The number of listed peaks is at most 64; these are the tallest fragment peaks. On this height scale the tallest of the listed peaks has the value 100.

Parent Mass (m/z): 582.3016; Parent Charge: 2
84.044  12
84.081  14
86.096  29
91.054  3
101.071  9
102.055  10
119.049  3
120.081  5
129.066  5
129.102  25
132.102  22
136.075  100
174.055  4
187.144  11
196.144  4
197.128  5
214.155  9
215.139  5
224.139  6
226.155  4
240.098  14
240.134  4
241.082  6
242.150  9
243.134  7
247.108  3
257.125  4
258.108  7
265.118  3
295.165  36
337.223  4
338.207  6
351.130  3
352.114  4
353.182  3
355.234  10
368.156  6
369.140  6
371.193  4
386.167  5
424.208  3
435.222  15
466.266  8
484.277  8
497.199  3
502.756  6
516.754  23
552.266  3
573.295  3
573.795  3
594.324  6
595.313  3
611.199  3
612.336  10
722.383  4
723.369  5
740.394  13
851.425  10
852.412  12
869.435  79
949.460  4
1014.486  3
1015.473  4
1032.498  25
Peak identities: 136.075 is Y immonium, 869.435 is b7, 295.165 is y2, 86.096 is L/I immonium, 1032.498 is b8, 132.102 is y1, 240.098 is int. EQ-18, 740.394 is b6, 852.412 is b7-17, 84.044 is E-18 immonium, 851.425 is b7-18, 355.234 is b3, 612.336 is b5, 102.055 is E immonium, 242.150 is b2, 101.071 is a1, 214.155 is a2, 484.277 is b4, 466.266 is b4-18, 258.108 is int. EQ, 243.134 is int. LE, 368.156 is int. EQQ-18, 594.324 is b5-18, 338.207 is b3-17, 224.139 is b2-18, 386.167 is int. EQQ, 723.369 is b6-17, 215.139 is int. LE-28, 337.223 is b3-18, 1015.473 is b8-17, 722.383 is b6-18, 257.125 is int. QQ, 371.193 is int. LEQ, 573.795 is precursor-18^2+i, 573.295 is precursor-18^2, 424.208 is y3, 595.313 is b5-17, 552.266 is y4, 1014.486 is b8-18, 353.182 is int. LEQ-18
Likeliest peptide: QLLEQQEYL
Chance of being right: 99%
Could also be: -
Modified residues: none
Monoisotopic mass: 1162.5870 Da
Error: +1.4 ppm
Share of listed intensity explained: 76%
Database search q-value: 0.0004
Protein match: Dixin (DIXDC1, Q155Q3)
Position in protein: 283-291
Species: Homo sapiens
Neutral mass: 1162.589 Da
Residues the ladder does not order: Q1-L2

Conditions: Organism(s): Homo sapiens. These peptides were analyzed without prior protease digestion. Instrument used: Orbitrap Fusion. Fragmentation used: HCD.